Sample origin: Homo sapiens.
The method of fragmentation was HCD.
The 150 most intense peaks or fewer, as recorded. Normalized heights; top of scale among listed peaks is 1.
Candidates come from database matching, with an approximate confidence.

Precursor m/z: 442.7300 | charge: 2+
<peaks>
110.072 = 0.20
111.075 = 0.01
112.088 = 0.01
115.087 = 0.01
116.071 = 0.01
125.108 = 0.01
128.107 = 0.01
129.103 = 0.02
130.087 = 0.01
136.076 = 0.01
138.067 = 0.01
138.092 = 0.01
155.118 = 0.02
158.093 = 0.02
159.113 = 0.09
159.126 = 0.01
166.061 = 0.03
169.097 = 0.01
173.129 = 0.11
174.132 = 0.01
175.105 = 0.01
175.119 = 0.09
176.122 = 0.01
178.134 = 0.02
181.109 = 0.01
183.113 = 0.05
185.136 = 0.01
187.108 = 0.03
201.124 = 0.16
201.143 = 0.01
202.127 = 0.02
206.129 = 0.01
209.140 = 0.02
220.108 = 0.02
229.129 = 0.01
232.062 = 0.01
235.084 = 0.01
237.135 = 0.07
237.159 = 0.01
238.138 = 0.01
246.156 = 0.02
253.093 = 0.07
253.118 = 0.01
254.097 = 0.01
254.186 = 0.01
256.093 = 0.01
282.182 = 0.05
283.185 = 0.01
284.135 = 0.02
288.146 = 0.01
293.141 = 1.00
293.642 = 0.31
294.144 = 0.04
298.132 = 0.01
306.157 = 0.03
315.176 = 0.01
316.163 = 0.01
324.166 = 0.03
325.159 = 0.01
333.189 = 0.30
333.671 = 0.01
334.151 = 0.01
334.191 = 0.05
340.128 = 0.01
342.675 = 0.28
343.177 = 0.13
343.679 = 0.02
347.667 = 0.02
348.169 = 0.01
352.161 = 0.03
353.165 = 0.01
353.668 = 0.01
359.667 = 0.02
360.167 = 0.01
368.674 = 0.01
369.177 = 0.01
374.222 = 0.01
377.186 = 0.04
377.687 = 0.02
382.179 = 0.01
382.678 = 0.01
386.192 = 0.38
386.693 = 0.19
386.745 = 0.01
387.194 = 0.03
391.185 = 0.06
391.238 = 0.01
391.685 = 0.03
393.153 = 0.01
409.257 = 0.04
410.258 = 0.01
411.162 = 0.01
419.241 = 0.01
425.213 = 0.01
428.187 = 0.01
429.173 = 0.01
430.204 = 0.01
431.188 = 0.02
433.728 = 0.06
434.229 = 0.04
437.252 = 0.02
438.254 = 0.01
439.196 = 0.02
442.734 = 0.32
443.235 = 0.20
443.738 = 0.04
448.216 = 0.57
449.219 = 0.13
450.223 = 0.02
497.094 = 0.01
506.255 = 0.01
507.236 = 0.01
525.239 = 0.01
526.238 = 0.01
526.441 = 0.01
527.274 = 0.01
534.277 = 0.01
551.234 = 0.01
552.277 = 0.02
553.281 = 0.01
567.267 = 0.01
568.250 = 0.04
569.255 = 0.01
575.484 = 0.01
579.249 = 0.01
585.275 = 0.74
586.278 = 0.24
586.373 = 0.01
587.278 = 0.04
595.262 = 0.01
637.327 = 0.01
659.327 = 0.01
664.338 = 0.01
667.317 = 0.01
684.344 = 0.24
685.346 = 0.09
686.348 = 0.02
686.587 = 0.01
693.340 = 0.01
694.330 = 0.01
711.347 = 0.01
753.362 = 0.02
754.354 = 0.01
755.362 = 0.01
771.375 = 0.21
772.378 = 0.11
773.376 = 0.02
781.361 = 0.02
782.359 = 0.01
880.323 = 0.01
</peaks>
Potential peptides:
- LSVHDSAR (strong)
Modifications: none; Chemical formula: C36H61N13O13; Calculated monoisotopic mass: 883.4512 Da; Precursor mass error: -6.5 ppm; Protein: Dual specificity protein phosphatase 22 (DUSP22, Q9NRW4); Location: 35-42; Precursor neutral mass: 883.445 Da; Order taken from the database: none
Fragment ions: 175.119 -> y1, 246.156 -> y2, 333.189 -> y3, 448.216 -> y4, 585.275 -> y5, 293.141 -> y5++, 684.344 -> y6, 342.675 -> y6++, 771.375 -> y7, 386.192 -> y7++, 201.124 -> b2, 437.252 -> b4, 552.277 -> b5, 158.093 -> y1-NH3, 229.129 -> y2-NH3, 315.176 -> y3-H2O, 316.163 -> y3-NH3, 430.204 -> y4-H2O, 431.188 -> y4-NH3, 567.267 -> y5-H2O, 568.250 -> y5-NH3, 284.135 -> y5-H2O++, 667.317 -> y6-NH3, 333.671 -> y6-H2O++, 753.362 -> y7-H2O, 754.354 -> y7-NH3, 377.186 -> y7-H2O++, 183.113 -> b2-H2O, 282.182 -> b3-H2O, 419.241 -> b4-H2O, 173.129 -> a2, 409.257 -> a4, 433.728 -> prec-H2O++, 442.734 -> prec++, 159.113 -> int(SV-CO), 169.097 -> int(SV-H2O), 187.108 -> int(SV), 209.140 -> int(VH-CO), 237.135 -> int(VH), 253.093 -> int(HD), 306.157 -> int(SVH-H2O), 324.166 -> int(SVH), 340.128 -> int(HDS), 352.161 -> int(VHD), 411.162 -> int(HDSA), 439.196 -> int(SVHD), 110.072 -> H immonium, 112.088 -> R-NH3 immonium, 111.075 -> H immonium 13C, 174.132 -> a2 13C, 176.122 -> y1 13C, 202.127 -> b2 13C, 238.138 -> int(VH) 13C, 254.097 -> int(HD) 13C, 283.185 -> b3-H2O 13C, 293.642 -> y5++ 13C, 294.144 -> y5++ 13C2, 334.191 -> y3 13C, 343.177 -> y6++ 13C, 343.679 -> y6++ 13C2, 353.165 -> int(VHD) 13C, 377.687 -> y7-H2O++ 13C, 386.693 -> y7++ 13C, 387.194 -> y7++ 13C2, 410.258 -> a4 13C, 434.229 -> prec-H2O++ 13C, 438.254 -> b4 13C, 443.235 -> prec++ 13C, 443.738 -> prec++ 13C2, 449.219 -> y4 13C, 450.223 -> y4 13C2, 553.281 -> b5 13C, 569.255 -> y5-NH3 13C, 586.278 -> y5 13C, 587.278 -> y5 13C2, 685.346 -> y6 13C, 686.348 -> y6 13C2, 755.362 -> y7-NH3 13C, 772.378 -> y7 13C, 773.376 -> y7 13C2